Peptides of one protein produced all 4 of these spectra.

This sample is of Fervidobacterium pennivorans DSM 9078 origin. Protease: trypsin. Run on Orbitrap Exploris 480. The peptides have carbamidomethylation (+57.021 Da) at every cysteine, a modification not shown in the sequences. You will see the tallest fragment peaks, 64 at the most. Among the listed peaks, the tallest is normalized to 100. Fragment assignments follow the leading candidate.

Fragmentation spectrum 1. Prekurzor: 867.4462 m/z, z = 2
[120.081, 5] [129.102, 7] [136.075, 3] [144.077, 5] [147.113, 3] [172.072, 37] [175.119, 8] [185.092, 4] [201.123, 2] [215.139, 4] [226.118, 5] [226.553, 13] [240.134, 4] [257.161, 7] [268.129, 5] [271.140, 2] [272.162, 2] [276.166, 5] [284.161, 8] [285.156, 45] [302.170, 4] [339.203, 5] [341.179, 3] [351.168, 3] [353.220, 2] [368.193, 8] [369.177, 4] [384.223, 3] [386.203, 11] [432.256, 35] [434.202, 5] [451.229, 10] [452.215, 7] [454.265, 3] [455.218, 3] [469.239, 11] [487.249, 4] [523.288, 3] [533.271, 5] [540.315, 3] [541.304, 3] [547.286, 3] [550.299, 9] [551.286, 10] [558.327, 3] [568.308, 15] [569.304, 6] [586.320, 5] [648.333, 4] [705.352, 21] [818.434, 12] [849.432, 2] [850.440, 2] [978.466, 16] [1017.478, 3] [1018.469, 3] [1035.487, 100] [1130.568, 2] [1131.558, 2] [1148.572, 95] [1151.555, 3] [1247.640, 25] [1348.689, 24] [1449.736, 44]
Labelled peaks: 144.077 a2+ | 172.072 b2+ | 175.119 y1+ | 201.123 int TV | 215.139 int IT | 257.161 a3+ | 268.129 b3-NH3+ | 272.162 int GIT | 276.166 y2+ | 284.161 int TTV-H2O | 285.156 b3+ | 302.170 int TTV | 368.193 b4-H2O+ | 369.177 b4-NH3+ | 386.203 b4+ | 432.256 y4+ | 469.239 b5-H2O+ | 487.249 b5+ | 547.286 y5+ | 558.327 a6+ | 568.308 b6-H2O+ | 586.320 b6+ | 648.333 y6+ | 705.352 y7+ | 818.434 y8+ | 978.466 y9+ | 1017.478 y10-H2O+ | 1018.469 y10-NH3+ | 1035.487 y10+ | 1130.568 y11-H2O+ | 1148.572 y11+ | 1247.640 y12+ | 1348.689 y13+ | 1449.736 y14+
Ranked matches:
1. NGITTVIGCLGTDGVTR - 99%

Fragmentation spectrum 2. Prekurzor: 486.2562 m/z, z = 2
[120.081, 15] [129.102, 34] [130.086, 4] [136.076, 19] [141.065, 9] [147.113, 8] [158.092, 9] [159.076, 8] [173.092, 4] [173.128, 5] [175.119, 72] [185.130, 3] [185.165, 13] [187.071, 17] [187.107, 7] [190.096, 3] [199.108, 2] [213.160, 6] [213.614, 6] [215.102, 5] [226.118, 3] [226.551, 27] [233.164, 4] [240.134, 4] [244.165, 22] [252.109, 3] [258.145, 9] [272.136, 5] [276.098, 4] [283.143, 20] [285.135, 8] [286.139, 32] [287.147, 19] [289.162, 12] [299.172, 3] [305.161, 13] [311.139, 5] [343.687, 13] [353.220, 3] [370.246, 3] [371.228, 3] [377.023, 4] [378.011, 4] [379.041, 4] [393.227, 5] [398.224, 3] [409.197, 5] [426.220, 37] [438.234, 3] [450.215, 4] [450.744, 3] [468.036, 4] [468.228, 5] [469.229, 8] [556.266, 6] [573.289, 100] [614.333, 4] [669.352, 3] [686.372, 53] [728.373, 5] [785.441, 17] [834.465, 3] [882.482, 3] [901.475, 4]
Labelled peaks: 120.081 imm. F | 158.092 y1-NH3+ | 159.076 a2+ | 175.119 y1+ | 185.165 int VI-CO | 187.071 b2+ | 187.107 int DV-CO | 213.160 int VI | 215.102 int DV | 252.109 int HN | 258.145 a3+ | 272.136 y2-NH3+ | 285.135 int FH | 286.139 b3+ | 287.147 y4++ | 289.162 y2+ | 343.687 y5++ | 393.227 y6++ | 409.197 y3-NH3+ | 426.220 y3+ | 556.266 y4-NH3+ | 573.289 y4+ | 669.352 y5-NH3+ | 686.372 y5+ | 785.441 y6+
Ranked matches:
1. ADVIFHNR - 99%

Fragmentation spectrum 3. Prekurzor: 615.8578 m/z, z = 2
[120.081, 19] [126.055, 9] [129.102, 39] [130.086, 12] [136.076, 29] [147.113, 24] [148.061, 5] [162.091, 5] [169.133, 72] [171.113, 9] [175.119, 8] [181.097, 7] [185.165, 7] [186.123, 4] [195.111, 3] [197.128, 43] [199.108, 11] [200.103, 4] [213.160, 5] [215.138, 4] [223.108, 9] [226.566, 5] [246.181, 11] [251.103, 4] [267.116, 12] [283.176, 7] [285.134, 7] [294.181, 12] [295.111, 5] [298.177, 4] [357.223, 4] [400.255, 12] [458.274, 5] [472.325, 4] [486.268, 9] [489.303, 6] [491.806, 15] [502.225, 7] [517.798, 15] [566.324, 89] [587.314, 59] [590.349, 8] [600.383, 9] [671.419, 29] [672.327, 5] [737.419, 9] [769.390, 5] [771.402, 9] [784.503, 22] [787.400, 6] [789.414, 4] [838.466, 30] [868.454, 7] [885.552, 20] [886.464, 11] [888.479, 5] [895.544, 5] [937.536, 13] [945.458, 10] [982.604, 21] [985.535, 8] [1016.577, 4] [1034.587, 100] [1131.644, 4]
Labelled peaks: 120.081 imm. F | 129.102 y1-H2O+ | 130.086 y1-NH3+ | 147.113 y1+ | 169.133 a2+ | 195.111 int PP | 197.128 b2+ | 246.181 y2+ | 294.181 b3+ | 298.177 int PVT | 489.303 y5+ | 517.798 y10++ | 566.324 y11++ | 590.349 y6+ | 737.419 y7+ | 838.466 y8+ | 868.454 b9-H2O+ | 886.464 b9+ | 937.536 y9+ | 985.535 b10+ | 1016.577 y10-H2O+ | 1034.587 y10+ | 1131.644 y11+
Ranked matches:
1. VPPVTFTGSVVK - 99%
Probable co-eluting peptide: YSPTIAQVVVR [z=2] - 175.119 y1+ | 251.103 b2+ | 472.325 y4+ | 600.383 y5+ | 671.419 y6+ | 784.503 y7+ | 885.552 y8+ | 982.604 y9+

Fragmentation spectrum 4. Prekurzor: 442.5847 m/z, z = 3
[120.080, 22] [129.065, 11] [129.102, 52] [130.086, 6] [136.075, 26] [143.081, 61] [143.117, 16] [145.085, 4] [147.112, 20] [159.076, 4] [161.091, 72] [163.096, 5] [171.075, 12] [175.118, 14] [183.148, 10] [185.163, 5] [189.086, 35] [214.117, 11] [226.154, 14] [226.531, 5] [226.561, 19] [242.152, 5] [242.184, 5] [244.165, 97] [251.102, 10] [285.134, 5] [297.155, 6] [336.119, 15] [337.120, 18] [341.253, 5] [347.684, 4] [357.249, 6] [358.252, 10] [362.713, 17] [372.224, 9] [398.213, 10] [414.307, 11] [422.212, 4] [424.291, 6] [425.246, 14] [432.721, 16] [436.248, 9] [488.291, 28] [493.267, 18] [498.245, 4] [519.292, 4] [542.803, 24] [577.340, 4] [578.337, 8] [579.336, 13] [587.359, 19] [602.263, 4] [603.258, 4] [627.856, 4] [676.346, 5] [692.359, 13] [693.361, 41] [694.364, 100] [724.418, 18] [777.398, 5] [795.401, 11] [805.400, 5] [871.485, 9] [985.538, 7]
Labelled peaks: 120.080 imm. F | 129.065 b2+ | 175.118 y1+ | 242.152 b3+ | 362.713 y7++ | 436.248 y8++ | 488.291 y5+ | 493.267 y9++ | 542.803 y10++ | 587.359 y6+ | 627.856 y12++ | 724.418 y7+ | 871.485 y8+
Ranked matches:
1. AGIVNFHVGAGKR - 99%

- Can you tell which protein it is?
  Isoaspartyl dipeptidase (Ferpe_1634, H9UDV0).

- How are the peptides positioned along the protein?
  ADVIFHNR (18-25), NGITTVIGCLGTDGVTR (87-103), VPPVTFTGSVVK (131-142), AGIVNFHVGAGKR (188-200).

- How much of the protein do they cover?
  50 out of 386 residues (13%).